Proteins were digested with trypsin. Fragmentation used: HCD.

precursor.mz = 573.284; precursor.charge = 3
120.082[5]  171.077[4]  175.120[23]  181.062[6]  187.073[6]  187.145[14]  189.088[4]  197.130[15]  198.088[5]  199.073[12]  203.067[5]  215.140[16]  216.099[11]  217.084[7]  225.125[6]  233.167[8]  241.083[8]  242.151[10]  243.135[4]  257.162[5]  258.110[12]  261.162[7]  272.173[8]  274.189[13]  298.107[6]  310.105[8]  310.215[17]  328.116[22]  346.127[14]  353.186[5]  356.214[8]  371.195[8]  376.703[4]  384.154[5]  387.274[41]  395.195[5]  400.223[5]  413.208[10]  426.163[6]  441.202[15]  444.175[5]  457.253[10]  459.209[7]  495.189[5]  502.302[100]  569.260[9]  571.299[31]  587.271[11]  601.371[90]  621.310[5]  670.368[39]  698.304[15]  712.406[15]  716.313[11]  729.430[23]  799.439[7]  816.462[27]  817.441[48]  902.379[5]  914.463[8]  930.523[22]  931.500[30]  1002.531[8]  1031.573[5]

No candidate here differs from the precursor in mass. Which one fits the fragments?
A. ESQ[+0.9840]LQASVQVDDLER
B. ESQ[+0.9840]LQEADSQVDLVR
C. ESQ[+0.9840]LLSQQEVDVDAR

Answer: B

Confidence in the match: 99%
Fragment ions:
175.120 → y1
274.189 → y2
387.274 → y3
502.302 → y4
601.371 → y5
729.430 → y6
816.462 → y7
1002.531 → y9
217.084 → b2
346.127 → b3
459.209 → b4
587.271 → b5
716.313 → b6
902.379 → b8
257.162 → y2-NH3
712.406 → y6-NH3
356.214 → y6-H2O^2
799.439 → y7-NH3
400.223 → y7-NH3^2
914.463 → y8-NH3
621.310 → y11-H2O^2
199.073 → b2-H2O
328.116 → b3-H2O
441.202 → b4-H2O
569.260 → b5-H2O
698.304 → b6-H2O
189.088 → a2
187.073 → AD internal
198.088 → SQ-H2O internal
203.067 → DS internal
215.140 → Q[+0.9840]L-CO internal
216.099 → SQ internal
242.151 → LQ internal
243.135 → Q[+0.9840]L internal
258.110 → QE internal
371.195 → Q[+0.9840]LQ internal
444.175 → QEAD internal